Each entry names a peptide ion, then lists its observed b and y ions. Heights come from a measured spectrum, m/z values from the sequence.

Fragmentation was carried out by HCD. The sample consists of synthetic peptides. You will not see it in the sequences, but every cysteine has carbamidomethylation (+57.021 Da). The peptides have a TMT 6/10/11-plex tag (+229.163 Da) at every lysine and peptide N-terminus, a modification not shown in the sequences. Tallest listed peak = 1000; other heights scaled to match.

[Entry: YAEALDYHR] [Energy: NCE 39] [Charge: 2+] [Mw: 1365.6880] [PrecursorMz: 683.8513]
m/z;相対強度;帰属
175.119;1000;y(1)
312.178;120;y(2)
393.234;310;b(1)
464.271;190;b(2)
475.241;970;y(3)
590.268;40;y(4)
593.313;290;b(3)
664.350;260;b(4)
774.389;100;y(6)
777.434;150;b(5)
892.461;890;b(6)
974.469;150;y(8)
1055.525;130;b(7)

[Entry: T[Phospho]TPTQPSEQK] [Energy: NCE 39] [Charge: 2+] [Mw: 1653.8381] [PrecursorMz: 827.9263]
m/z;相対強度;帰属
376.276;310;y(1)
411.184;250;b(1)
504.334;310;y(2)
512.232;80;b(2)
572.314;30;y(8)^2
633.377;100;y(3)
720.409;80;y(4)
817.462;1000;y(5)
945.520;70;y(6)
1046.568;70;y(7)
1143.621;290;y(8)
1244.668;80;y(9)

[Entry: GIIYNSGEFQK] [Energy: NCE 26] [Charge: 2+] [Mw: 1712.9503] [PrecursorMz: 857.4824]
m/z;相対強度;帰属
287.192;270;b(1)
376.276;580;y(1)
400.276;1000;b(2)
504.334;290;y(2)
513.360;990;b(3)
601.306;20;y(8)^2
651.403;450;y(3)
676.423;450;b(4)
780.445;110;y(4)
790.466;350;b(5)
837.467;270;y(5)
877.498;170;b(6)
924.499;330;y(6)
934.520;60;b(7)
1038.542;370;y(7)
1063.562;250;b(8)
1201.605;510;y(8)
1210.631;110;b(9)
1314.689;350;y(9)
1338.689;160;b(10)
1427.773;50;y(10)

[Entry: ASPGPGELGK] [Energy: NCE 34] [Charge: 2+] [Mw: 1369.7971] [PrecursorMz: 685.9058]
m/z;相対強度;帰属
301.207;550;b(1)
376.276;110;y(1)
388.239;1000;b(2)
415.253;90;y(6)^2
433.297;330;y(2)
443.763;50;y(7)^2
485.292;10;b(3)
492.290;240;y(8)^2
535.806;120;y(9)^2
542.314;160;b(4)
546.381;270;y(3)
675.424;50;y(4)
696.388;30;b(6)
732.445;60;y(5)
825.430;140;b(7)
829.498;210;y(6)
886.520;150;y(7)
938.514;50;b(8)
983.572;510;y(8)
995.536;30;b(9)
1070.604;150;y(9)

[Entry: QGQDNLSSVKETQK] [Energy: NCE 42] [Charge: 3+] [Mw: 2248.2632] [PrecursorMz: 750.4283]
m/z;相対強度;帰属
358.229;870;b(1)
376.276;790;y(1)
415.250;300;b(2)
504.334;340;y(2)
543.309;310;b(3)
546.345;160;y(5)^2
595.879;90;y(6)^2
605.382;590;y(3)
639.395;110;y(7)^2
658.336;1000;b(4)
682.911;140;y(8)^2
734.425;480;y(4)
739.453;60;y(9)^2
758.430;140;b(10)^2
772.379;610;b(5)
796.475;170;y(10)^2
822.951;90;b(11)^2
853.988;40;y(11)^2
873.475;60;b(12)^2
885.463;220;b(6)
946.528;160;y(13)^2
972.495;150;b(7)
1059.527;160;b(8)
1091.682;140;y(5)
1158.595;110;b(9)
1364.815;40;y(8)